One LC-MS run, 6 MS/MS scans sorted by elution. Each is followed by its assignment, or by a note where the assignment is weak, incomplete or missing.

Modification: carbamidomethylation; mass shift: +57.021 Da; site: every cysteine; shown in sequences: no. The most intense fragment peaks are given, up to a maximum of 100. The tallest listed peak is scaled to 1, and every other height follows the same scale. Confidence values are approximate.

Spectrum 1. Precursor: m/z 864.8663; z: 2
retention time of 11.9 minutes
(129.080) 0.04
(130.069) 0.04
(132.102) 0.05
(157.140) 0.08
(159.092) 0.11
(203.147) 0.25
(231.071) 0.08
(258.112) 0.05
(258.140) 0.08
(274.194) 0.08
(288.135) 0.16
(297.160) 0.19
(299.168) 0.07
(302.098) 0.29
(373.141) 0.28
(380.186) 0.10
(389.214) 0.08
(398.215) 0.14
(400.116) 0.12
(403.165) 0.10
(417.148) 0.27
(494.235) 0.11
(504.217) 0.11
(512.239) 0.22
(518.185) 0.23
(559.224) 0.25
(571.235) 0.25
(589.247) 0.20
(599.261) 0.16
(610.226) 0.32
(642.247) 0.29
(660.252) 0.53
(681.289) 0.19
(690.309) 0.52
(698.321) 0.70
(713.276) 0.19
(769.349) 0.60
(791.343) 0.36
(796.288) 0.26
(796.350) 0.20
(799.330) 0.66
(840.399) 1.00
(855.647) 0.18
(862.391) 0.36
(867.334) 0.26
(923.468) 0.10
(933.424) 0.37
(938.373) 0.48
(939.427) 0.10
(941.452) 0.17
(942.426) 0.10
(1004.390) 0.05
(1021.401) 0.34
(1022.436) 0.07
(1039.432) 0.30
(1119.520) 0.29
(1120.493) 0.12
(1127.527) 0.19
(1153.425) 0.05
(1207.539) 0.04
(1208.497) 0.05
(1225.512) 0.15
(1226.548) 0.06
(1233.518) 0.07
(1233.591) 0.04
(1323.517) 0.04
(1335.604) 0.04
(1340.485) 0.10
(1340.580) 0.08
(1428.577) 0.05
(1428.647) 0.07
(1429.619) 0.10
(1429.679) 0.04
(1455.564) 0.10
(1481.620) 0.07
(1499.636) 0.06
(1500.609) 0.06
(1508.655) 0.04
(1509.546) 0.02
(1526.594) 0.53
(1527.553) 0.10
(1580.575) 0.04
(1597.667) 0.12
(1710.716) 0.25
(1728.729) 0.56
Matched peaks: y1 (132.102) | y6 (690.309) | y7 (791.343) | y8 (862.391) | y9 (933.424) | y10 (1119.520) | b6 (610.226) | b7 (796.288) | b8 (867.334) | b9 (938.373) | b10 (1039.432) | b11 (1225.512) | b13 (1455.564) | b14 (1526.594) | b4-H3PO4 (297.160) | b6-H3PO4 (512.239) | b7-H3PO4 (698.321) | b8-H3PO4 (769.349) | b9-H3PO4 (840.399) | b10-H3PO4 (941.452) | b10-H2O (1021.401) | b11-H3PO4 (1127.527) | b11-NH3 (1208.497) | b12-NH3 (1323.517) | b14-NH3 (1509.546) | b15-H3PO4 (1499.636) | b15-NH3 (1580.575) | precursor (1728.729) | internal-TW (288.135) | internal-DDA (302.098) | internal-TWDD (518.185) | W immonium (159.092)
Shortlist:
- VGS[+79.9663]ATNWAATWDDAAI, probability 60%
- VGSAT[+79.9663]NWAATWDDAAI, probability 40%
Same sequence; the site is what is uncertain.
Measured neutral mass: 1727.718 Da

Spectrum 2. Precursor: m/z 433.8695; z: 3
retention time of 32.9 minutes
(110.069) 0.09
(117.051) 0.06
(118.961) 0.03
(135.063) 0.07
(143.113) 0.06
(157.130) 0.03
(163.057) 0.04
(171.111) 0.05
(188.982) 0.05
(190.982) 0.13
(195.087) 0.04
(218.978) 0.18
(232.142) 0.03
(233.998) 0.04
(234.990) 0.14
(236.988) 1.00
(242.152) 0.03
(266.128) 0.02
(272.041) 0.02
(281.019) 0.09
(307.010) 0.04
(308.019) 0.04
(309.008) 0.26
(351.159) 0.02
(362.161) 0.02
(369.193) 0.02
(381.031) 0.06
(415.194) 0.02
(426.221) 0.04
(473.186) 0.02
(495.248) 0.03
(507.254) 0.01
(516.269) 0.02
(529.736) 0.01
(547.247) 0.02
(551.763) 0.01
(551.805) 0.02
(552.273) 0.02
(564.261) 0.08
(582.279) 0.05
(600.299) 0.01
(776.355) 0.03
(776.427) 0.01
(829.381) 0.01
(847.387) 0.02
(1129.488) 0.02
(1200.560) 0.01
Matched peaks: y2 (232.142) | y3 (369.193) | y4 (426.221) | y9²⁺ (473.186) | y10²⁺ (529.736) | y11 (1129.488) | b2 (171.111) | b3 (242.152) | y5-H3PO4 (495.248) | y6-H3PO4 (582.279) | y8-H3PO4 (776.355) | y9-H3PO4 (847.387) | y11-H3PO4²⁺ (516.269) | H immonium (110.069)
Shortlist:
- VAALAGHSS[+79.9663]GHGR, probability 70%
- VAALAGHS[+79.9663]SGHGR, probability 20%
Same sequence; the site is what is uncertain.
Measured neutral mass: 1298.587 Da

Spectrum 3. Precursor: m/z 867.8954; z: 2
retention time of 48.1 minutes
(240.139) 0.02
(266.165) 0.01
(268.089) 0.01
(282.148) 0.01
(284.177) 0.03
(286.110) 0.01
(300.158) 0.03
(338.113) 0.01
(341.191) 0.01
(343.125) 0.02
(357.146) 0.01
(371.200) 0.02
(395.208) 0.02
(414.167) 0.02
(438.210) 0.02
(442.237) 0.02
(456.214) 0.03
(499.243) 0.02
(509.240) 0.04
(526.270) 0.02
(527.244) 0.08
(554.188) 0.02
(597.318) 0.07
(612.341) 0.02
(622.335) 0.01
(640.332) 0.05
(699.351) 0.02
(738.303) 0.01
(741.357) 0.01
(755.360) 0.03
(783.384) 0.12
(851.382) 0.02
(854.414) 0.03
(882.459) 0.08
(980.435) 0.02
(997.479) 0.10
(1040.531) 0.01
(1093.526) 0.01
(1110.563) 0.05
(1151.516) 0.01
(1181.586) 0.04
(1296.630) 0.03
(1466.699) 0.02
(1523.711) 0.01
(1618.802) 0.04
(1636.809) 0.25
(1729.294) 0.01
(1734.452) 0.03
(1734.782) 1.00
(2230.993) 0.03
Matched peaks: y2 (284.177) | y4 (526.270) | y5 (597.318) | y6 (783.384) | y7 (882.459) | y8 (997.479) | y8²⁺ (499.243) | y9 (1110.563) | y10 (1181.586) | y11 (1296.630) | y12²⁺ (699.351) | b3 (338.113) | b5 (554.188) | b7 (738.303) | y3-NH3 (395.208) | y4-NH3 (509.240) | y9-NH3 (1093.526) | y13-H3PO4 (1466.699) | y14-H3PO4 (1523.711) | b5-H3PO4 (456.214) | b6-H3PO4 (527.244) | b7-H3PO4 (640.332) | b8-H3PO4 (755.360) | b9-H3PO4 (854.414) | precursor (1734.782)
Shortlist:
- IGS[+79.9663]TDAIDVWANQHK, probability 95%
Molecular formula: C72H112N21O27P
Backbone bonds with an ion: 10 of 14
Measured neutral mass: 1733.776 Da

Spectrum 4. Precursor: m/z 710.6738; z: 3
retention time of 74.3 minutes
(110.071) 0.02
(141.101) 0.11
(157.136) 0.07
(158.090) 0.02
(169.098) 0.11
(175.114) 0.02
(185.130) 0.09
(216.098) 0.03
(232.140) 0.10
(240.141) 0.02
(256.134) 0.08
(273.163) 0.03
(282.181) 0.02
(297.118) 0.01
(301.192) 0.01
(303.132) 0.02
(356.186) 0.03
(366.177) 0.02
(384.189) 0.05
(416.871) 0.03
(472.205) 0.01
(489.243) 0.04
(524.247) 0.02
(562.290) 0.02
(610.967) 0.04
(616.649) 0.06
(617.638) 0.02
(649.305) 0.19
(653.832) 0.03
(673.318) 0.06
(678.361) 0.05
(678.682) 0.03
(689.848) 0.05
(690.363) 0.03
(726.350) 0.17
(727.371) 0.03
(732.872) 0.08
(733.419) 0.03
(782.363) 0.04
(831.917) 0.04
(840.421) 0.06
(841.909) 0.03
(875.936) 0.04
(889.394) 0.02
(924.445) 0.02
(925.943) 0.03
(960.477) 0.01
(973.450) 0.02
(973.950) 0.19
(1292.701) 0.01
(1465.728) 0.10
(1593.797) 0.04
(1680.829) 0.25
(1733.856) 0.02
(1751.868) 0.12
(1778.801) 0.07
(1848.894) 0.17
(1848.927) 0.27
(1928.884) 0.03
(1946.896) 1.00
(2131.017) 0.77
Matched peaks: y2 (232.140) | y4 (489.243) | y16²⁺ (889.394) | y18²⁺ (973.450) | y18³⁺ (649.305) | b2 (185.130) | b3 (282.181) | y1-NH3 (158.090) | y7-H3PO4 (726.350) | y12-H3PO4²⁺ (653.832) | y14-H3PO4²⁺ (732.872) | y16-H3PO4²⁺ (840.421) | y17-H3PO4²⁺ (875.936) | y18-NH3 (1928.884) | y18-H3PO4²⁺ (924.445) | a2 (157.136) | H immonium (110.071)
Shortlist:
- IAPASQSASSLHRPAS[+79.9663]QEGR, probability 80%
- anything else, probability 20%
Measured neutral mass: 2129.000 Da

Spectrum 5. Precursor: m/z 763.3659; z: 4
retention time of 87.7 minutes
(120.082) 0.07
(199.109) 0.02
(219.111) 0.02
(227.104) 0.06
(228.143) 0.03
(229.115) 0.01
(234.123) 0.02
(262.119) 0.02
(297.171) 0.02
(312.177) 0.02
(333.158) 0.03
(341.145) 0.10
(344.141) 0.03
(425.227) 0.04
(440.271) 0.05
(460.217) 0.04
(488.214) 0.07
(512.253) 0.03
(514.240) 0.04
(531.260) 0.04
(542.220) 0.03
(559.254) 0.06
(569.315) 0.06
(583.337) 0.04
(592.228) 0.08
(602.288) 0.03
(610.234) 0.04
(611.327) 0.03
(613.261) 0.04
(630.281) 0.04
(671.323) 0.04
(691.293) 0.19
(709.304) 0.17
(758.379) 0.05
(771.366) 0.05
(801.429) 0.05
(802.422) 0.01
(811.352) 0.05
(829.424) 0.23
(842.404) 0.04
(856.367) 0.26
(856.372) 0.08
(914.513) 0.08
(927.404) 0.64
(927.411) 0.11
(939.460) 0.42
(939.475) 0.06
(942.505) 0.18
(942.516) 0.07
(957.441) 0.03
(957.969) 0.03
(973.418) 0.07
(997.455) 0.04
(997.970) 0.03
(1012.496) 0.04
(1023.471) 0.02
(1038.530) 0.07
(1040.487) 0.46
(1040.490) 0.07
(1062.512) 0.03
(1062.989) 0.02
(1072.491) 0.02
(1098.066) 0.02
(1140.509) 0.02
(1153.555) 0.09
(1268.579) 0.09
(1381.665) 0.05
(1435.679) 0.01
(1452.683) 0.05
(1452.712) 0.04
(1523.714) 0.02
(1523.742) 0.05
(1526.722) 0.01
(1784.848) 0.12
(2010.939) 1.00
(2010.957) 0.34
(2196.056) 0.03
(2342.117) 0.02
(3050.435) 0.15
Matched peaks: y3 (440.271) | y4 (569.315) | y6 (771.366) | y7 (842.404) | y8 (939.460) | y9 (1038.530) | y10 (1153.555) | y11 (1268.579) | y12 (1381.665) | y13 (1452.712) | y14 (1523.742) | y16 (1784.848) | y17²⁺ (957.441) | y18 (2010.957) | y19²⁺ (1062.512) | y21 (2342.117) | b2 (228.143) | b5 (610.234) | b6 (709.304) | b7 (856.372) | b8 (927.411) | b9 (1040.490) | b26²⁺ (1452.683) | y13-NH3 (1435.679) | y18-NH3²⁺ (997.455) | b3-H3PO4 (297.171) | b4-H3PO4 (425.227) | b5-H3PO4 (512.253) | b5-H2O (592.228) | b6-H3PO4 (611.327) | b6-H2O (691.293) | b8-H3PO4 (829.424) | b9-H3PO4 (942.516) | b9-NH3 (1023.471) | b18-H3PO4²⁺ (957.969) | b18-H2O²⁺ (997.970) | a9 (1012.496) | precursor (3050.435) | internal-PE-CO (199.109) | internal-FA (219.111) | internal-PE (227.104) | internal-NF-CO (234.123) | internal-NF (262.119) | internal-NFA (333.158) | internal-PEN (341.145) | internal-PENF (488.214) | F immonium (120.082)
Shortlist:
- RAS[+79.9663]QSVFALPENFAALDDVPASDEHRK, probability 98%
Molecular formula: C129H201N38O46P
Backbone bonds with an ion: 20 of 26
Measured neutral mass: 3049.434 Da

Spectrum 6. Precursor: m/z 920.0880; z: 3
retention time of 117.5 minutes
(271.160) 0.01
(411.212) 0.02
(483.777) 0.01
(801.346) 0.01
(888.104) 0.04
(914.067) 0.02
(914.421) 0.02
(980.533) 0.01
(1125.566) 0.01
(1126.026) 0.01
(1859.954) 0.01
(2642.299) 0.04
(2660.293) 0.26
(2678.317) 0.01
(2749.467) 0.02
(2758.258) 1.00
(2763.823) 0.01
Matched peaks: y18 (1859.954) | y9-NH3 (980.533) | b4-H3PO4 (411.212) | b8-H3PO4 (801.346) | precursor-NH3³⁺ (914.421) | precursor (2758.258)
Shortlist:
- RNAS[+79.9663]TSSDMSSLASQGTPSNSAPLRR, probability 25%
- RNASTS[+79.9663]SDMSSLASQGTPSNSAPLRR, probability 10%
- RNASTSS[+79.9663]DMSSLASQGTPSNSAPLRR, probability 10%
- RNAST[+79.9663]SSDMSSLASQGTPSNSAPLRR, probability 5%
- anything else, probability 50%
Same sequence; the site is what is uncertain.
Measured neutral mass: 2757.242 Da

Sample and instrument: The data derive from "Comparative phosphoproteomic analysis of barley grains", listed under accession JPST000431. Conditions of this sample: organism: Hordeum vulgare; material: seed embryo; extract: phosphopeptide enrichment (HAMMOC). Digestion was done with trypsin. The measurements were made on TripleTOF 5600.